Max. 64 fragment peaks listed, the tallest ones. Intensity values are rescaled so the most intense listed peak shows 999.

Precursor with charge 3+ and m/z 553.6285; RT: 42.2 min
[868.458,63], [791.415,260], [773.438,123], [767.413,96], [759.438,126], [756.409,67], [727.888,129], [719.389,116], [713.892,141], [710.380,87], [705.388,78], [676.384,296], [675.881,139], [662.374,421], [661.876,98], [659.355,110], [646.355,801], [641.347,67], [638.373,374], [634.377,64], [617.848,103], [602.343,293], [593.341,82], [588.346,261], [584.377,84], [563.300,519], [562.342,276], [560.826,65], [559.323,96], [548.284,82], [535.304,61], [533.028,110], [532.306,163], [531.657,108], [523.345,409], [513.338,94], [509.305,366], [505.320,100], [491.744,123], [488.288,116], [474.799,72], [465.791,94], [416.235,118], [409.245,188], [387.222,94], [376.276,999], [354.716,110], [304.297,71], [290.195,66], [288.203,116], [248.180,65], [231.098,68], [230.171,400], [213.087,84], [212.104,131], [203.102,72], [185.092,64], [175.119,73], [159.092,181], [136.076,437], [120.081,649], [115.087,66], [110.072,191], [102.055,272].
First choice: [TMT6plex]-DAFVETEDFK[TMT6plex]
Estimated confidence: 0.99
Calculated monoisotopic mass: 1657.8605 Da; Bonds covered: 8 of 9; Source protein: Sphingomyelin phosphodiesterase 2 (Smpd2, Q9ET64); Taxon: Rattus norvegicus; Stretches of unproven order: D1-A2
Peak annotations: 376.276 y1; 523.345 y2; 638.373 y3; 767.413 y4; 868.458 y5; 416.235 b2; 563.300 b3; 662.374 b4; 791.415 b5; 535.304 a3; 634.377 a4; 102.055 immonium E; 120.081 immonium F; 230.171 tag ion

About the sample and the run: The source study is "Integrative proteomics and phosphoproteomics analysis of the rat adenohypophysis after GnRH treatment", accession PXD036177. Sample species: Rattus norvegicus. Sample details: material: adenohypophysis; multiplexed conditions: negative control and GnRH (gonadorelin) treated. The digest was prepared with trypsin. Instrument: Q Exactive HF, HCD.